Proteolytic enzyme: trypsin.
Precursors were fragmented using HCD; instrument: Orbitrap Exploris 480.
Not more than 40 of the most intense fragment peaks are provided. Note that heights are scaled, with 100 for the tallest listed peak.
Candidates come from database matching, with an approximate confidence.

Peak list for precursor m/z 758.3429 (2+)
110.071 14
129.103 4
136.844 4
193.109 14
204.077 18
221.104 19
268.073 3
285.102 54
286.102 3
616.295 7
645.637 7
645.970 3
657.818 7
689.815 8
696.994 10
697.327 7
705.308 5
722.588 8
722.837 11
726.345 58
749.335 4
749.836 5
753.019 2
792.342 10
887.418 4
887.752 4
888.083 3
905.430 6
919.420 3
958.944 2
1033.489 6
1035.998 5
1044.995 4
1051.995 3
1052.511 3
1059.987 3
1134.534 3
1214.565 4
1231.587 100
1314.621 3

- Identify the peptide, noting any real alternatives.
  HM[+15.9949]PTQLSGGQC[+57.0215]QR
Certainty: 99%

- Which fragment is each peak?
  1231.59 y11 | 726.35 precursor-CH4SO++ | 285.10 b2 | 221.10 b2-CH4SO | 110.07 H immonium | 792.34 y7 | 689.82 y12++ | 657.82 y12-CH4SO++ | 616.30 y11++ | 1033.49 y9 | 905.43 y8 | 749.84 precursor-NH3++ | 705.31 y6 | 887.42 y8-H2O | 749.34 precursor-H2O++ | 1214.57 y11-NH3 | 1134.53 y10 | 1314.62 y12-CH4SO

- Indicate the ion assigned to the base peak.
  m/z 1231.587 corresponds to y11, i.e. the last 11 residues (PTQLSGGQCQR), charge 1+.